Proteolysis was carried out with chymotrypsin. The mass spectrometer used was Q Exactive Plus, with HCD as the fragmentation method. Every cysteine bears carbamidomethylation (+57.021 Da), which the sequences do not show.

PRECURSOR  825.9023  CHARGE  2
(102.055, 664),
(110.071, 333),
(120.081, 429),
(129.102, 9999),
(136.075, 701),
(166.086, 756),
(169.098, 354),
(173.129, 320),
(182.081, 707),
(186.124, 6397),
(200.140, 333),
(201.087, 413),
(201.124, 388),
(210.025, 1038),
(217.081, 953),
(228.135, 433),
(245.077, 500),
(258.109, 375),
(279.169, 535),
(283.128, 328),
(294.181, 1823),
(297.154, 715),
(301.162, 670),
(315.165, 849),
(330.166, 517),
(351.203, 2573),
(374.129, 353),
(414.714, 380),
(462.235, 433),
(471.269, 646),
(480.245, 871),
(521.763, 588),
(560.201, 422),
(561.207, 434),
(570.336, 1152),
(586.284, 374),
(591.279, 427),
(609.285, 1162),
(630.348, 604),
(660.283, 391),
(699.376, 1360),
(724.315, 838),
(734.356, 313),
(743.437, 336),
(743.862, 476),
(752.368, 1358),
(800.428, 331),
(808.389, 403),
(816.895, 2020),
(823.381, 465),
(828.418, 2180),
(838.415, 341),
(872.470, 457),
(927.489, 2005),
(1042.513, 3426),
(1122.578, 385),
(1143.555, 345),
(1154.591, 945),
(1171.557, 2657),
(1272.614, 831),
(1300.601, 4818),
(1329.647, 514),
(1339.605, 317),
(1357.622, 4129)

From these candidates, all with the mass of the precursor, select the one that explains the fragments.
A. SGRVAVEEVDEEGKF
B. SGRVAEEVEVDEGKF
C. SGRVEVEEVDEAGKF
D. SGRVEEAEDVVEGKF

Answer: A (SGRVAVEEVDEEGKF). Matching b and y ions: 20 for A, 13 for B, 6 for C and 9 for D.

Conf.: 99%
Fragment matches: 102.055 [imm. E], 120.081 [imm. F], 166.086 [y1+], 186.124 [internal GK], 217.081 [internal DE-CO], 245.077 [internal DE], 294.181 [y2+], 297.154 [internal EGK-H2O], 301.162 [b3+], 315.165 [internal EGK], 351.203 [y3+], 414.714 [b8++], 462.235 [y4-H2O+], 471.269 [b5+], 480.245 [y4+], 521.763 [b10++], 570.336 [b6+], 586.284 [b11++], 591.279 [y5-H2O+], 609.285 [y5+], 699.376 [b7+], 724.315 [y6+], 734.356 [b14-H2O++], 800.428 [a8+], 816.895 [precursor-H2O++], 823.381 [y7+], 828.418 [b8+], 927.489 [b9+], 1042.513 [b10+], 1143.555 [a11+], 1171.557 [b11+], 1300.601 [b12+], 1339.605 [b13-H2O+], 1357.622 [b13+]